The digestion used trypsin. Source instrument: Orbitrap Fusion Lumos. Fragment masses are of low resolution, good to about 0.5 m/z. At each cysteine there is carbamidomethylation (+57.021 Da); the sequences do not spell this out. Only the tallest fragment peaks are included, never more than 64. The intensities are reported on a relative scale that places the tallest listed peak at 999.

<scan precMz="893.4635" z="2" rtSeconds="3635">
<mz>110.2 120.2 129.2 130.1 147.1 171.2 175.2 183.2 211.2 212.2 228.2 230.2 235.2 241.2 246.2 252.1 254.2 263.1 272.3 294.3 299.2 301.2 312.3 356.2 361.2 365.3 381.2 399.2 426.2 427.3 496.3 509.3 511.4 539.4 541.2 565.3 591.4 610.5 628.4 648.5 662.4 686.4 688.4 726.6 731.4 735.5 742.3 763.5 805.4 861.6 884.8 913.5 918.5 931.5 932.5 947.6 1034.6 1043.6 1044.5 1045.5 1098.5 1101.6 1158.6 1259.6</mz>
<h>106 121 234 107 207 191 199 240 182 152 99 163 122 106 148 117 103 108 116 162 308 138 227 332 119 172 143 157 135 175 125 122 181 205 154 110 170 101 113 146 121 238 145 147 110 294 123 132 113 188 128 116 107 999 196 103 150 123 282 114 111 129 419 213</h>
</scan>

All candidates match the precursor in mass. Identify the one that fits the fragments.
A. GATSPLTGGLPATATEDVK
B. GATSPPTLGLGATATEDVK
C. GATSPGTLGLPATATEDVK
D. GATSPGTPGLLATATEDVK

Option A: GATSPLTGGLPATATEDVK. How many b and y ions does each candidate match? 17 for A, 11 for B, 14 for C and 12 for D.

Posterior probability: 99%
Explained peaks:
mz,ion
129.2,b2 or y1-18
147.1,y1
228.2,y2-18
230.2,b3
246.2,y2
299.2,b4-18
361.2,y3
509.3,b6-18
591.4,y5
628.4,b7
662.4,y6
735.5,y15(2+)
742.3,b9
763.5,y7
913.5,y9-18
931.5,y9
932.5,y9 M+1
1044.5,y10
1045.5,y10 M+1
1101.6,y11
1158.6,y12
1259.6,y13